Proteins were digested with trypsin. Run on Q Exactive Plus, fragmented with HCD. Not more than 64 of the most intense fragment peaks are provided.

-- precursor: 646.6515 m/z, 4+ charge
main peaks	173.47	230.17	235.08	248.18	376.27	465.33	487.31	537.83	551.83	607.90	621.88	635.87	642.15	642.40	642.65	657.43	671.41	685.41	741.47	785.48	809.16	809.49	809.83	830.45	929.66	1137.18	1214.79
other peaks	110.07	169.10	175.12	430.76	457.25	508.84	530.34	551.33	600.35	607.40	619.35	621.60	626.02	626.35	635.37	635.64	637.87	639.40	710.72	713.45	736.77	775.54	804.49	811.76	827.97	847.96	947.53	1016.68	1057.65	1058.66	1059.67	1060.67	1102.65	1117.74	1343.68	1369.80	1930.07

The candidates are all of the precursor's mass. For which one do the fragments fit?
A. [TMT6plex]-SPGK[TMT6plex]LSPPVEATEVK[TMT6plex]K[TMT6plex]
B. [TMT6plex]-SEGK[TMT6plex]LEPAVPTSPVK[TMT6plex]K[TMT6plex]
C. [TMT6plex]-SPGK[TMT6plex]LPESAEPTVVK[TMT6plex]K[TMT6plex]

B; [TMT6plex]-SEGK[TMT6plex]LEPAVPTSPVK[TMT6plex]K[TMT6plex].

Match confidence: 0.99
Fragment ions: 169.10 (internal PA); 230.17 (whole tag); 376.27 (y1); 430.76 (b4++); 465.33 (y4++); 487.31 (b5++); 508.84 (y5++); 551.83 (b6++); 600.35 (b7++); 607.90 (y7++); 635.87 (b8++); 642.15 (prec-H2O++++); 642.40 (prec-NH3++++); 642.65 (prec-NH3++++ isotope); 657.43 (y8++); 685.41 (b9++); 713.45 (y14+++); 736.77 (b15+++); 741.47 (y10++); 827.97 (b12++); 929.66 (y4); 1016.68 (y5); 1060.67 (y14-H2O++); 1102.65 (b6); 1117.74 (y6); 1214.79 (y7); 1369.80 (b9)